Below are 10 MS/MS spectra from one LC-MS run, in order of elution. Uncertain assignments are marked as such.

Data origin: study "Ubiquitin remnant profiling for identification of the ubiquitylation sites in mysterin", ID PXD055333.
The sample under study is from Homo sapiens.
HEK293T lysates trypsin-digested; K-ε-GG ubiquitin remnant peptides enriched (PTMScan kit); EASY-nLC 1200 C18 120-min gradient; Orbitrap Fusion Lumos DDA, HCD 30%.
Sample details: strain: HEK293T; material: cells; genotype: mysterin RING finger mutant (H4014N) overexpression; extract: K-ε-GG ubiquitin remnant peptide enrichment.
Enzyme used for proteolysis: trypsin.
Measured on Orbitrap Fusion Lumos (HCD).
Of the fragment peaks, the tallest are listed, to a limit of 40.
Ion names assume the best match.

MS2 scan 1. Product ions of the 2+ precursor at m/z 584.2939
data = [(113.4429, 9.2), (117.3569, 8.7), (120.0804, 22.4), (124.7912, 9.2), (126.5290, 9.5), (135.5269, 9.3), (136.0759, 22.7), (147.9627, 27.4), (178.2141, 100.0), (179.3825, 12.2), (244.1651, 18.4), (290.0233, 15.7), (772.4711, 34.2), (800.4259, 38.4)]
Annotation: y_7+ = 800.4259 | immonium Y = 136.0759 | immonium F = 120.0804 | y_2+ = 244.1651
Sequence: YGFGEAGK(gg)PK
Match probability: 0.60
Observed mass: 1166.573 Da

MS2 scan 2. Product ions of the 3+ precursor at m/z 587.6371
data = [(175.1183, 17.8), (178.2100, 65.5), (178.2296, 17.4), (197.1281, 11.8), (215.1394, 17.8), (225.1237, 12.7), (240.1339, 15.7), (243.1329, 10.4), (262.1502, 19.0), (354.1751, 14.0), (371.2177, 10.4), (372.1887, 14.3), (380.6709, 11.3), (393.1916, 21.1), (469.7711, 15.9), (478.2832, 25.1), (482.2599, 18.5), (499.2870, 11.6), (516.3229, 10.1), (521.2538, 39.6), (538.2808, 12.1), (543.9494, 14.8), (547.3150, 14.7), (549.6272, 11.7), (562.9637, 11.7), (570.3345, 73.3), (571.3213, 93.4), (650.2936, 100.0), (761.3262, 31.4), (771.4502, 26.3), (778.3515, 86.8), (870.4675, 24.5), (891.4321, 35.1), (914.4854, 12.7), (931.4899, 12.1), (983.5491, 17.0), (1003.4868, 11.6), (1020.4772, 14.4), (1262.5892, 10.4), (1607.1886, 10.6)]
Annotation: y_5+ = 650.2936 | y_6+ = 778.3515 | y_4+ = 521.2538 | y_7+ = 891.4321 | y_6-NH3+ = 761.3262 | b_6+ = 870.4675 | y_3+ = 393.1916 | y_2+ = 262.1502 | b_4-NH3+ = 482.2599 | y_1+ = 175.1183 | EL-CO internal = 215.1394 | b_7+ = 983.5491 | b_2-H2O+ = 240.1339 | y_8+ = 1020.4772 | K(gg)E internal = 372.1887 | K(gg)E-H2O internal = 354.1751 | EL-H2O internal = 225.1237 | b_4+ = 499.2870 | y_6-H2O++ = 380.6709 | b_5++ = 371.2177 | EL internal = 243.1329
Sequence: KELQK(gg)ELQEQMSR
Match probability: 0.95
Chemical formula: C72H125N23O26S | Source protein: eIF5-mimic protein 2 (BZW1, Q7L1Q6) | Taxon: Homo sapiens | Observed mass: 1759.889 Da

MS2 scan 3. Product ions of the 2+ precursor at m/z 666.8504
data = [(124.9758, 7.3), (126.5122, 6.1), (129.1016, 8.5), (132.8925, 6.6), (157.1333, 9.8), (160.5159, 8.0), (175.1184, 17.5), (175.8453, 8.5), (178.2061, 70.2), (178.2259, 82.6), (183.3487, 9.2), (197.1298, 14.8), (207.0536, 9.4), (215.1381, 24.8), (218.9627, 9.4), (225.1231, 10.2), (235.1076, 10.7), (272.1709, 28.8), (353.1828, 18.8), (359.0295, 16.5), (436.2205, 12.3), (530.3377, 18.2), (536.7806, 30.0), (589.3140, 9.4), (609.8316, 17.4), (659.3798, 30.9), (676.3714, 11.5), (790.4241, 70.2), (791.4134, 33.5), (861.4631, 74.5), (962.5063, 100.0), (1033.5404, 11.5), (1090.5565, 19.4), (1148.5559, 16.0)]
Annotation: y_7+ = 962.5063 | y_6+ = 861.4631 | y_5+ = 790.4241 | y_4+ = 659.3798 | y_8-H2O++ = 536.7806 | a_2+ = 215.1381 | y_8+ = 1090.5565 | b_3-H2O+ = 353.1828 | y_3+ = 530.3377 | y_1+ = 175.1184 | b_2-H2O+ = 225.1231
Sequence: ELQTAMEK(gg)LR
Match probability: 0.99
Chemical formula: C55H97N17O19S | Source protein: MAGUK p55 subfamily member 2 (MPP2, Q14168) | Taxon: Homo sapiens | Observed mass: 1331.686 Da

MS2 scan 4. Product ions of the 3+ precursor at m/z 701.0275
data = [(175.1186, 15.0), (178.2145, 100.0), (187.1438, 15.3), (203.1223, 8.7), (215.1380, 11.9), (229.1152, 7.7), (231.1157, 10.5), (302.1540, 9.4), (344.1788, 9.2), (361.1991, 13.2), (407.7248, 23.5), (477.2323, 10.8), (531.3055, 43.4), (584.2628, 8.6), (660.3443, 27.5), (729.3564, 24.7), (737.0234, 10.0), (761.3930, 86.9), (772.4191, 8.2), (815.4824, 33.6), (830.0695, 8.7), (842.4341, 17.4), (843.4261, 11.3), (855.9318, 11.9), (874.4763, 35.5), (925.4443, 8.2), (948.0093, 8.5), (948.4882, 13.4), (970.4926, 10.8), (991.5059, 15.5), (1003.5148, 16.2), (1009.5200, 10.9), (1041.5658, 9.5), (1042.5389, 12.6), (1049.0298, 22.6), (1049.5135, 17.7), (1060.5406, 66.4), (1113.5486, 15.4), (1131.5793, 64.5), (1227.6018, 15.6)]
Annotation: y_6+ = 761.3930 | y_9+ = 1060.5406 | y_10+ = 1131.5793 | y_4+ = 531.3055 | y_7+ = 874.4763 | y_5+ = 660.3443 | b_6+ = 729.3564 | b_7+ = 842.4341 | y_8+ = 1003.5148 | b_11+ = 1227.6018 | y_17-H2O++ = 991.5059 | LT-CO internal = 187.1438 | y_1+ = 175.1186 | y_2+ = 361.1991 | y_9-H2O+ = 1042.5389 | LT internal = 215.1380 | b_8-NH3++ = 477.2323 | b_8+ = 970.4926 | ELT internal = 344.1788
Sequence: TGK(gg)VDNIQAGELTEGIWR
Match probability: 0.99
Chemical formula: C90H145N27O31 | Source protein: FACT complex subunit SSRP1 (SSRP1, Q08945) | Taxon: Homo sapiens | Observed mass: 2100.061 Da

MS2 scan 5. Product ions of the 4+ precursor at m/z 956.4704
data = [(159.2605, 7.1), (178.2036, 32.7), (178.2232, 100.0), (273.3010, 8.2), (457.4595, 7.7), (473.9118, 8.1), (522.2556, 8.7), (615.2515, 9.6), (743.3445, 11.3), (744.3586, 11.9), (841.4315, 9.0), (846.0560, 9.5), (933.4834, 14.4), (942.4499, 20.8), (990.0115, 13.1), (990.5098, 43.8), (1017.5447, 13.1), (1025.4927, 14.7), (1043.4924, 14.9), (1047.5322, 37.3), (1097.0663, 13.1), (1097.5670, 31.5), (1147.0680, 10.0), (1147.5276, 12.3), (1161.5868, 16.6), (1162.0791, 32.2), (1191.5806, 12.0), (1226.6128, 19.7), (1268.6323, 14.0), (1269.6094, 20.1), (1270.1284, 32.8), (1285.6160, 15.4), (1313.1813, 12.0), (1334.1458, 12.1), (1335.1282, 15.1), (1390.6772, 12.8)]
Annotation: y_18++ = 1047.5322 | y_20++ isotope = 1162.0791 | y_19++ isotope = 1097.5670 | b_8+ = 942.4499 | y_22++ = 1269.6094 | y_20++ = 1161.5868 | b_11+ = 1285.6160 | b_9+ = 1043.4924 | b_9-H2O+ = 1025.4927 | y_16++ = 933.4834 | y_19++ = 1097.0663 | y_17++ = 990.0115 | y_24++ = 1390.6772 | y_23++ = 1334.1458 | b_6+ = 743.3445 | b_9++ = 522.2556
Sequence: KEEQEVQATLESEEVDLNAGLHGNWTLENAK(gg)AR
Match probability: 0.90
Chemical formula: C161H256N48O60 | Source protein: ATP-dependent RNA helicase A (DHX9, Q08211) | Taxon: Homo sapiens | Observed mass: 3821.852 Da

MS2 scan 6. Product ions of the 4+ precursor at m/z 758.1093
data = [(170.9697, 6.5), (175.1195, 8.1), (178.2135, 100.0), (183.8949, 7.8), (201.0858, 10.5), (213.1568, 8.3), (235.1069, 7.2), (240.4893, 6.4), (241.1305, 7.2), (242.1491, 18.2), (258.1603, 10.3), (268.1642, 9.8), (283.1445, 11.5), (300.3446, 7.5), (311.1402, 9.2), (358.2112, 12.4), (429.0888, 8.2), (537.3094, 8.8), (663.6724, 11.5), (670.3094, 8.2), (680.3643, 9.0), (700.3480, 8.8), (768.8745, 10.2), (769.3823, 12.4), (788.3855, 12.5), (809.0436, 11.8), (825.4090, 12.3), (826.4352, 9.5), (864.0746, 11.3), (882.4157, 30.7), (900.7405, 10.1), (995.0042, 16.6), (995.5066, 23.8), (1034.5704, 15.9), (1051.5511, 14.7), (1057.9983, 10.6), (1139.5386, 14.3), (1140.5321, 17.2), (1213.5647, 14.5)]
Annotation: y_7+ = 882.4157 | y_17++ = 1139.5386 | b_12++ = 788.3855 | y_18+++ = 809.0436 | y_4-NH3++ = 283.1445 | y_16++ = 1057.9983 | b_2+ = 201.0858 | y_1+ = 175.1195
Sequence: EALQYFYFLRDEK(gg)DSQGENM(ox)FLR
Match probability: 0.90
Chemical formula: C135H197N35O43S | Source protein: Nuclear pore complex protein Nup93 (NUP93, Q8N1F7) | Taxon: Homo sapiens | Observed mass: 3028.408 Da

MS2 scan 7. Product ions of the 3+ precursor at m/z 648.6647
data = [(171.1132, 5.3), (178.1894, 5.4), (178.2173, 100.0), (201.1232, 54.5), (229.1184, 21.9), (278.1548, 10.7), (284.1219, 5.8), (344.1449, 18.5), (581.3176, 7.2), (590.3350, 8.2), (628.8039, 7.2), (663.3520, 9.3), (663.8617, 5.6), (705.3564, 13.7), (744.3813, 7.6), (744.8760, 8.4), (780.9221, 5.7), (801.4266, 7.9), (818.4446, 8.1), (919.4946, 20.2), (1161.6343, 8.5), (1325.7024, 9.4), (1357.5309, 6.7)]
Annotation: a_2+ = 201.1232 | b_2+ = 229.1184 | y_8+ = 919.4946 | b_3+ = 344.1449 | y_6+ = 705.3564 | y_2+ = 278.1548 | y_9+ = 1161.6343 | y_5+ = 590.3350 | y_7+ = 818.4446 | y_7-NH3+ = 801.4266 | y_11++ = 744.3813 | y_9++ = 581.3176
Sequence: DLDIYYK(gg)TLDQAIMK
Match probability: 0.99
Chemical formula: C87H138N20O28S | Source protein: DNA repair protein RAD50 (RAD50, Q92878) | Taxon: Homo sapiens | Observed mass: 1942.972 Da

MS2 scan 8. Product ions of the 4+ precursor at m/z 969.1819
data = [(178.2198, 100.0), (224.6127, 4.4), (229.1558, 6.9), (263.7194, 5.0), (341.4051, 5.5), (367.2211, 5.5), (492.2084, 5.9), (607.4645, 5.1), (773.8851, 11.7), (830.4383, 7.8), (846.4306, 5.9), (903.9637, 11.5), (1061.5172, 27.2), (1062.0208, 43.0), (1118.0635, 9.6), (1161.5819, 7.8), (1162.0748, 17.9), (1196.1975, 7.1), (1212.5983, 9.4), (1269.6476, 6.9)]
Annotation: y_18++ isotope = 1062.0208 | y_18++ = 1061.5172 | y_20++ isotope = 1162.0748 | y_13++ = 773.8851 | y_15++ = 903.9637 | y_19++ = 1118.0635 | y_10-NH3+ = 1212.5983 | y_20++ = 1161.5819 | y_14++ = 830.4383 | y_22+++ = 846.4306
Sequence: EC(cam)DSDDNMGAK(gg)NTSIGEEFISTEDVELEEAIRR
Match probability: 0.60
Observed mass: 3872.698 Da

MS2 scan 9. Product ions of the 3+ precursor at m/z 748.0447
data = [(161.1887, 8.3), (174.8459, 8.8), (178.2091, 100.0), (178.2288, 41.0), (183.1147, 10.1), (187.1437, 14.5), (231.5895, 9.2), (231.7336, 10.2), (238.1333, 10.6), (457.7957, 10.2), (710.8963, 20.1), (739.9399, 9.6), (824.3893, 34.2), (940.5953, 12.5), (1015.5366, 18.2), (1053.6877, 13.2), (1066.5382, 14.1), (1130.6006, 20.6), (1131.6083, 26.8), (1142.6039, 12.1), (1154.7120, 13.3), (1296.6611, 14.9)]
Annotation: y_7+ = 824.3893 | y_10+ = 1296.6611 | y_8+ = 1066.5382
Sequence: AAAYDLLVEMVK(gg)GSVENYR
Match probability: 0.60
Observed mass: 2241.112 Da

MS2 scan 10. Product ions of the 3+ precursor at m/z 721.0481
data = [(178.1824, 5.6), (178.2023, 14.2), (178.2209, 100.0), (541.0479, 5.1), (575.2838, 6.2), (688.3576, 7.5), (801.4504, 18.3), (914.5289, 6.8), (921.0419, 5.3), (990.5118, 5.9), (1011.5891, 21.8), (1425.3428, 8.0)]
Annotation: y_9+ = 1011.5891 | y_7+ = 801.4504 | y_6+ = 688.3576 | y_8+ = 914.5289 | y_5+ = 575.2838 | b_7+ = 990.5118
Sequence: K(gg)LMWLFGC(cam)PLLLDDVAR
Match probability: 0.90
Chemical formula: C99H157N25O25S2 | Source protein: Phosphoribosylformylglycinamidine synthase (PFAS, O15067) | Taxon: Homo sapiens | Observed mass: 2160.122 Da